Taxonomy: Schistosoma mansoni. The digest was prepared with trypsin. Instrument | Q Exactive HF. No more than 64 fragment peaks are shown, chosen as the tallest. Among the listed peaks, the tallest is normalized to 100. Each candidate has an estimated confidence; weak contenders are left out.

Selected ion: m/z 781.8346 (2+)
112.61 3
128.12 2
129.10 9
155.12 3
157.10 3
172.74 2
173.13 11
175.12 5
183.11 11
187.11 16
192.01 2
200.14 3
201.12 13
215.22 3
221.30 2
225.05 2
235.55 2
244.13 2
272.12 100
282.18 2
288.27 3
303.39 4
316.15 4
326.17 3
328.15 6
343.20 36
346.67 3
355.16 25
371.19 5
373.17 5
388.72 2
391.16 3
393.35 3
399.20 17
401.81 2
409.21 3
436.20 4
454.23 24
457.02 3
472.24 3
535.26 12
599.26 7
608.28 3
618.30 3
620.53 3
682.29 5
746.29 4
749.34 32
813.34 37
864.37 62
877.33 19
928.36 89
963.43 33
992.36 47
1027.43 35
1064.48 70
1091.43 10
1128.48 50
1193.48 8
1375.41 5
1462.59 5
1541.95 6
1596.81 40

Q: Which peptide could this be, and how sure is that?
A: VGDVTVDMM(+15.99)YGGM(+15.99)R (confidence 98%)

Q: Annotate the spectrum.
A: 175.12 y_1, 436.20 y_4, 599.26 y_5, 746.29 y_6, 877.33 y_7, 992.36 y_8, 1091.43 y_9, 157.10 b_2, 272.12 b_3, 371.19 b_4, 472.24 b_5, 535.26 y_5-CH4SO, 682.29 y_6-CH4SO, 813.34 y_7-CH4SO, 928.36 y_8-CH4SO, 1027.43 y_9-CH4SO, 1128.48 y_10-CH4SO, 454.23 b_5-H2O, 129.10 a_2, 244.13 a_3, 343.20 a_4, 316.15 internal-DVT, 373.17 internal-GDVT

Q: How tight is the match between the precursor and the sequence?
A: Since the calculated m/z is 781.8360, the error works out to -1.8 ppm.

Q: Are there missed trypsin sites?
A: None present.

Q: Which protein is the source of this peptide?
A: Citrate synthase (A0A3Q0KVH9), residues 61 to 74.

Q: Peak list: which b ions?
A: b2, b3, b4 and b5.